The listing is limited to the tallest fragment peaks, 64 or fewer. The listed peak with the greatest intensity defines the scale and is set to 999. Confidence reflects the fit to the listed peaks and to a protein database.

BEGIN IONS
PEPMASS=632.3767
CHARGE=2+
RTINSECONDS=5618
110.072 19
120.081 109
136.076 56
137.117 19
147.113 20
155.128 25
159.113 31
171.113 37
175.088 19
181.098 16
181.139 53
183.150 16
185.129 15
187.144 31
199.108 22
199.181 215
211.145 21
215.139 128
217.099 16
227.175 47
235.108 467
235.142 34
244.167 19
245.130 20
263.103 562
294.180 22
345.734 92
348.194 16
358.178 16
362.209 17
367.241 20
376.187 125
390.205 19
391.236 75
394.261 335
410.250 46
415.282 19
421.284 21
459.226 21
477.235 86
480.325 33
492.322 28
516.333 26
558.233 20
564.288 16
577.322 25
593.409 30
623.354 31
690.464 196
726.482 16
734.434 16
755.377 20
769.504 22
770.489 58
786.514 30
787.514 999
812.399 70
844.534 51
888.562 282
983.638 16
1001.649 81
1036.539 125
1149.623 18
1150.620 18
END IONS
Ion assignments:
y1: 181.139
y3: 367.241
y4: 480.325
y5: 593.409
y6: 690.464
y6 2+: 345.734
y7: 787.514
y7 2+: 394.261
y8: 888.562
y9: 1001.649
b2: 263.103
b3: 376.187
b4: 477.235
y7-H2O: 769.504
y7-NH3: 770.489
y9-H2O: 983.638
y9-H2O 2+: 492.322
b3-H2O: 358.178
b4-H2O: 459.226
a2: 235.108
a3: 348.194
int(TP-CO): 171.113
int(TP-H2O): 181.098
int(PL-CO): 183.150
int(LT-CO): 187.144
int(TP): 199.108
int(LL-CO): 199.181
int(PL): 211.145
int(LT): 215.139
int(LL): 227.175
int(FLT): 362.209
int(PPLL): 421.284
immonium F: 120.081
Sequences that fit:
1) DFLTPPLLSVR(+6) (confident)
Mods: a heavy SILAC label on R11 | Theoretical neutral mass: 1262.7330 Da | Explained intensity: 82% | Bond coverage: 8 of 10 | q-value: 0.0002 | Protein match: AP-2 complex subunit alpha-1 (AP2A1, O95782) | Position in protein: 833-843 | Protein's organism: Homo sapiens | Precursor neutral mass: 1262.739 Da | Residues whose order the peaks leave open: D1-F2, S9-V10

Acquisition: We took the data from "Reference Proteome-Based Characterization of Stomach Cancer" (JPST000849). This one is from Homo sapiens. Recorded for this sample: strain: SNU-1; material: cells; health: stomach cancer; fraction: fraction 7. Protein cleavage by trypsin. MS/MS on Q Exactive, fragmentation by HCD.